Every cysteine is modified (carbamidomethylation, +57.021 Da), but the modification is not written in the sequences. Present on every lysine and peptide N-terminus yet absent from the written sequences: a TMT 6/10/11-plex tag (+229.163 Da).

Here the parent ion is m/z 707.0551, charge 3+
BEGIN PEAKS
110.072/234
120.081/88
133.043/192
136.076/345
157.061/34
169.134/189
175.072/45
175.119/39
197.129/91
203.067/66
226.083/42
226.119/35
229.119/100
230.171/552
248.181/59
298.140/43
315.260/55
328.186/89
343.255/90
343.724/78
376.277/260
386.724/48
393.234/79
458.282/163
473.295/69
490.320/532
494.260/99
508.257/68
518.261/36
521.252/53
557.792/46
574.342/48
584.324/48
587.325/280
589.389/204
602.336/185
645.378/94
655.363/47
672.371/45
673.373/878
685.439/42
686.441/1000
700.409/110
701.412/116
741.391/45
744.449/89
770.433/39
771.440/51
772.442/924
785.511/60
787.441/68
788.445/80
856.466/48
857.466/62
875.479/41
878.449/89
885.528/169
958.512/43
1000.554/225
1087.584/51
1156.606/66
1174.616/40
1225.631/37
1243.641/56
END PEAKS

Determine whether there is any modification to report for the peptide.
The answer is yes: deamidation on N2.

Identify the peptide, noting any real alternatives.
IN[Deamidated]GSAVIDSSCVPVNK, very strong

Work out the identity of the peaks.
y1 376.28, y2 490.32, y3 589.39, y4 686.44, y4^2+ 343.72, y5 785.51, b1 343.26, b2 458.28, b4 602.34, b5 673.37, b6 772.44, b7 885.53, b8 1000.55, b9 1087.58, b10 1174.62, y2-17 473.30, b4-18 584.32, b5-18 655.36, b10-18 1156.61, a1 315.26, a4 574.34, a5 645.38, a6 744.45, int SS-18 157.06, int VP-28 169.13, int SS 175.07, int VP 197.13, int DS 203.07, int ID 229.12, int VID 328.19, imm(C(cam)) 133.04, whole tag 230.17

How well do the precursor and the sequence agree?
The mass error is +1.8 ppm, as the calculated m/z is 707.0538.

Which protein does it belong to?
Proton myo-inositol cotransporter (Slc2a13, Q3UHK1), residues 446 to 461.

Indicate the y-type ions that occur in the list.
y1, y2, y3, y4 and y5.